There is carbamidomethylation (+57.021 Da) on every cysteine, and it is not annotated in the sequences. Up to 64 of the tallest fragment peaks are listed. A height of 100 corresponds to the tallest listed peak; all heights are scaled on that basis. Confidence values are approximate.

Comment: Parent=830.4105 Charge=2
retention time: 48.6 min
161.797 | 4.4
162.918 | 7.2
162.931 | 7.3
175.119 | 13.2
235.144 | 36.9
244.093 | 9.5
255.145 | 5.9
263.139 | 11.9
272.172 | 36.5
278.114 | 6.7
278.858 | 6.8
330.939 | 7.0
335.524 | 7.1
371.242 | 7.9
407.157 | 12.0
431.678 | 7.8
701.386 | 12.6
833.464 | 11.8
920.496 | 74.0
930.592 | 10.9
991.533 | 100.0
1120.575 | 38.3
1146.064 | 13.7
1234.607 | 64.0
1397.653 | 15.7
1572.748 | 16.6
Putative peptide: VYYNEASGNKYVPR
How sure: almost certain, 99%
Runners-up: none
Intensity explained: 79%
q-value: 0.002
Order taken from the database: V1-Y2, G8-Y11
Annotated peaks: 175.119 (y1), 235.144 (a2), 244.093 (internal NE), 255.145 (y2-NH3), 263.139 (b2), 272.172 (y2), 278.114 (internal YN), 371.242 (y3), 407.157 (internal YNE), 833.464 (y7), 920.496 (y8), 991.533 (y9), 1120.575 (y10), 1234.607 (y11)

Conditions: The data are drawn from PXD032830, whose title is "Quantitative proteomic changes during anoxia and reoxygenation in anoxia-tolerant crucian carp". Sample details: organism: Carassius carassius. Digestion of the proteins employed trypsin. Acquired on Q Exactive.